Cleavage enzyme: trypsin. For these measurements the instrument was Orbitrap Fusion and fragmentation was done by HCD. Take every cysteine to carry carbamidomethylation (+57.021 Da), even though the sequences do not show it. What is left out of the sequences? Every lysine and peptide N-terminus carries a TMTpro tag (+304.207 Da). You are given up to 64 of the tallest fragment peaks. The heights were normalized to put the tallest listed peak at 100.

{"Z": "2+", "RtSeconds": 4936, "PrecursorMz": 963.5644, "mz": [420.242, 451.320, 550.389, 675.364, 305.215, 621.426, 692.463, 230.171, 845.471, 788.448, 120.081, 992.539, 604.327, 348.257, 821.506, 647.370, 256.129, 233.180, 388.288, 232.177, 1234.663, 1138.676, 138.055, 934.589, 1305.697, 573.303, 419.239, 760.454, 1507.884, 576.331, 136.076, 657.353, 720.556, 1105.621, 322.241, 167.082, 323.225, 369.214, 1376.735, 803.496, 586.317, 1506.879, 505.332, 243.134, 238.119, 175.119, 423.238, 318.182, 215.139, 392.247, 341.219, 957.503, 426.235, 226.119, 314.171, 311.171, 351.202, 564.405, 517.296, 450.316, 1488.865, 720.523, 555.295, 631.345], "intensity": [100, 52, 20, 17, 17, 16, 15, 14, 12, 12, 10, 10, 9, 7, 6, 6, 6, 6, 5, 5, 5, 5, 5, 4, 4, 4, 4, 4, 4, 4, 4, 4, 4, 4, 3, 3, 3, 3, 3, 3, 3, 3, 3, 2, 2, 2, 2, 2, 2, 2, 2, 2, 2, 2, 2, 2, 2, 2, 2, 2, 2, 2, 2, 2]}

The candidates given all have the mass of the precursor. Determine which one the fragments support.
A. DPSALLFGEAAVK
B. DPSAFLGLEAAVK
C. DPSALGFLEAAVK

Answer: C (DPSALGFLEAAVK). Matched b and y ions per candidate: 16 for A, 16 for B and 19 for C.

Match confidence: 99%
What each peak is: 451.320: y1, 550.389: y2, 621.426: y3, 692.463: y4, 821.506: y5, 934.589: y6, 1138.676: y8, 1506.879: y12, 420.242: b1, 517.296: b2, 604.327: b3, 675.364: b4, 788.448: b5, 845.471: b6, 992.539: b7, 1105.621: b8, 1234.663: b9, 1305.697: b10, 1376.735: b11, 803.496: y5-H2O, 1488.865: y12-H2O, 586.317: b3-H2O, 657.353: b4-H2O, 392.247: a1, 576.331: a3, 647.370: a4, 760.454: a5, 215.139: LE-CO internal, 238.119: PSA-H2O internal, 243.134: LE internal, 256.129: PSA internal, 314.171: LEA internal, 318.182: LGF internal, 369.214: PSAL internal, 426.235: PSALG internal, 573.303: PSALGF internal, 120.081: imm(F), 305.215: whole tag, 1507.884: y12 13C